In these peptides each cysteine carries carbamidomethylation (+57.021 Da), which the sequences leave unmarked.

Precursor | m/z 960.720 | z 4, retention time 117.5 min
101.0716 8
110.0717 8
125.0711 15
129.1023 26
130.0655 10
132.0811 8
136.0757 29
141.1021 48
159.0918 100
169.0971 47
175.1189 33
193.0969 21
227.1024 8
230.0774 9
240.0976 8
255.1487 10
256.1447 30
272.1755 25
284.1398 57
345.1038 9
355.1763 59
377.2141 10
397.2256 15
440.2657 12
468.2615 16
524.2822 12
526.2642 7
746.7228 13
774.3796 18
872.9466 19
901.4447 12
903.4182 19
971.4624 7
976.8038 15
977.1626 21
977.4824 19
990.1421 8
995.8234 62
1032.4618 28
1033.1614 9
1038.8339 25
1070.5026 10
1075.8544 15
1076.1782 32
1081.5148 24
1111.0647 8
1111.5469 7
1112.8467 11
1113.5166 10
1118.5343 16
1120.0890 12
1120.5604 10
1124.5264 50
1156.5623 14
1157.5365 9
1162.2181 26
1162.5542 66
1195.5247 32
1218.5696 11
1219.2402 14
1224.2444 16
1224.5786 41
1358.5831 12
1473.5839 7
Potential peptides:
1) APWIEQEGPEYWDRETQISKTNTQTYRENLR at M+1: fairly high, 85%
2) anything else: very low, 15%
Modified residues: none
Elemental formula: C168H252N48O56
Monoisotopic mass: 3837.8347 Da
Intensity explained: 60%
Assignments: 101.0716 imm Q, 136.0757 imm Y, 141.1021 a2, 159.0918 imm W, 169.0971 b2, 175.1189 y1, 227.1024 int. PE, 256.1447 int. PW-CO, 284.1398 int. PW, 355.1763 b3, 397.2256 int. PWI, 440.2657 a4, 468.2615 b4, 526.2642 int. PWIE, 746.7228 y18^3, 901.4447 y21^3, 976.8038 y23^3, 995.8234 y24^3, 1038.8339 y25^3, 1081.5148 y26^3, 1111.0647 y18-NH3^2, 1124.5264 y27^3, 1162.2181 y28^3, 1162.5542 y28^3 isotope, 1224.2444 y29^3, 1224.5786 y29^3 isotope

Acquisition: Derived from Homo sapiens. Experimental condition: material: peripheral blood mononuclear cells; treatment: untreated control; extract: cytoplasmic proteins; method: LC-MS/MS, Q Exactive. MS/MS fragmentation: HCD.